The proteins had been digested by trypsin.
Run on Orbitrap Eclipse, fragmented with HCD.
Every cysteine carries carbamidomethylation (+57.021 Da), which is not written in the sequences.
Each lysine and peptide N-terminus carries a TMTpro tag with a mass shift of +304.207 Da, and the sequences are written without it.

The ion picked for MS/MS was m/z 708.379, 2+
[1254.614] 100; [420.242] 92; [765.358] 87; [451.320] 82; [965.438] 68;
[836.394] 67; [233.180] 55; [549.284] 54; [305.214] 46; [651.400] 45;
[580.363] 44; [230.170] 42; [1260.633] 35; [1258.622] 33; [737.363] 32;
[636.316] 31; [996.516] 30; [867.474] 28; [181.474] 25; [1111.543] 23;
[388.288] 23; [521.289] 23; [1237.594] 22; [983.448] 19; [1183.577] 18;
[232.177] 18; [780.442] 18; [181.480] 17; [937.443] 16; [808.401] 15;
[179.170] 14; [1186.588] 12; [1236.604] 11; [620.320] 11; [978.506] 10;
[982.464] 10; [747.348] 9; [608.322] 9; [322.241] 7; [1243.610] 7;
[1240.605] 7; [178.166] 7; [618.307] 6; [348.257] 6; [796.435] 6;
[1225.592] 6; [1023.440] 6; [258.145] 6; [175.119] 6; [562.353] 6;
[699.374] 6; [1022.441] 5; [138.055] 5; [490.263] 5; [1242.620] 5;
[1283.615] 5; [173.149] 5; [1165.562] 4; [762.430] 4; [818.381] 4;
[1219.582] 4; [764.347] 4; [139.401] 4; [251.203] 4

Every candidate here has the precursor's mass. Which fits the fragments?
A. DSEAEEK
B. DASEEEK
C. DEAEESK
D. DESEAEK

D, peptide DESEAEK. Matched b and y ions per candidate: 8 for A, 6 for B, 8 for C and 12 for D.

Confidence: 99%
Fragment ions: 451.320: y1, 580.363: y2, 651.400: y3, 780.442: y4, 867.474: y5, 996.516: y6, 420.242: b1, 549.284: b2, 636.316: b3, 765.358: b4, 836.394: b5, 965.438: b6, 562.353: y2-H2O, 762.430: y4-H2O, 978.506: y6-H2O, 618.307: b3-H2O, 747.348: b4-H2O, 818.381: b5-H2O, 521.289: a2, 608.322: a3, 737.363: a4, 808.401: a5, 937.443: a6, 699.374: precursor-H2O++, 305.214: intact tag